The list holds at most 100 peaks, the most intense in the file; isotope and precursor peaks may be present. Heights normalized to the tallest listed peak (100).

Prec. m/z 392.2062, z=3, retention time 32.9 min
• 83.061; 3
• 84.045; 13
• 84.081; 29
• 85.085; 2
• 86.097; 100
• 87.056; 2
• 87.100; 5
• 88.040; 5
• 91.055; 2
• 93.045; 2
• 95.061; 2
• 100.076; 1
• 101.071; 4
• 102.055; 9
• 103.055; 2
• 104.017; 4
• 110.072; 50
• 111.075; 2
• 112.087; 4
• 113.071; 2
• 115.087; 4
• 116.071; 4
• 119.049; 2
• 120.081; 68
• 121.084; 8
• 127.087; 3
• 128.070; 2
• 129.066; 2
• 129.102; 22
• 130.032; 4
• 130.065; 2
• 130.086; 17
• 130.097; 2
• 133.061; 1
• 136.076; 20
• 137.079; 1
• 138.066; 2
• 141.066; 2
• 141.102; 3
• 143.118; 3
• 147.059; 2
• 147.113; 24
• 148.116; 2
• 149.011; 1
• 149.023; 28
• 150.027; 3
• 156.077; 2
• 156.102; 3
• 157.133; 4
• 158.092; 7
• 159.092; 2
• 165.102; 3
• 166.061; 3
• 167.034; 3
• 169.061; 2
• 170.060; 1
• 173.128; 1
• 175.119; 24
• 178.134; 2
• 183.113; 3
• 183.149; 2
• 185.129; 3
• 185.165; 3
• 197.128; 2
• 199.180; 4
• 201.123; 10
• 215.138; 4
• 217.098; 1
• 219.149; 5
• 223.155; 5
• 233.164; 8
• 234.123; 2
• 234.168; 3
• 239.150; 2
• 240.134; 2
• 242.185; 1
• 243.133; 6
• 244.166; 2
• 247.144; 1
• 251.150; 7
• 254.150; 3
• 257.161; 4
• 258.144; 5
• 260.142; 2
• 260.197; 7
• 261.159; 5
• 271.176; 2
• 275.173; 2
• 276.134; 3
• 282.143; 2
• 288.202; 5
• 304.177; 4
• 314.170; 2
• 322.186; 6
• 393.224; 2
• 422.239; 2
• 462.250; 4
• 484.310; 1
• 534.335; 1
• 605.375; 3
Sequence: ALHLYDC[Propionamide]LR, 0.70
Neutral mass: 1173.597 Da
Assignments:
ion	m/z
L/I immonium	86.097
L/I immonium 13C	87.100
D immonium	88.040
H immonium	110.072
H immonium 13C	111.075
R-NH3 immonium	112.087
Y immonium	136.076
Y immonium 13C	137.079
a2	157.133
y1-NH3	158.092
y1	175.119
b2	185.129
y2-NH3	271.176
y2	288.202
b3-H2O	304.177
b3	322.186
y3	462.250

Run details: For digestion, trypsin was used. Fragmentation: HCD.